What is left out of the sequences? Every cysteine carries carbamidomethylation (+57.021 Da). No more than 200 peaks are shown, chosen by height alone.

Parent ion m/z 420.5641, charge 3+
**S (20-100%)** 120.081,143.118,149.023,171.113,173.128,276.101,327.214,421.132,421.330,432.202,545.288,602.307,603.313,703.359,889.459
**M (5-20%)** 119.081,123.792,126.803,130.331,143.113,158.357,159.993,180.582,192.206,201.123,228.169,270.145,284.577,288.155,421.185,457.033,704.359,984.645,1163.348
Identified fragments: 276.10 (y2+) | 432.20 (y3+) | 545.29 (y4+) | 602.31 (y5+) | 703.36 (y6+) | 889.46 (y8+) | 171.11 (b2+) | 143.12 (a2+) | 173.13 (LS-CO internal) | 201.12 (LS internal) | 270.15 (SIS-H2O internal) | 288.16 (SIS internal) | 327.21 (GIR internal) | 603.31 (y5+ 13C) | 704.36 (y6+ 13C)
Sequence: GLSISVTGIRPC
Probability: 99%
Mods: only the fixed ones; Monoisotopic mass: 1258.6704 Da; Error: +0.1 ppm; Intensity explained: 61%; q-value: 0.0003; Order not shown by the fragments: G1-L2, S3-I4, S5-V6, P11-C12

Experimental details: Peptides were produced with trypsin as the protease. The spectra were recorded on Q Exactive.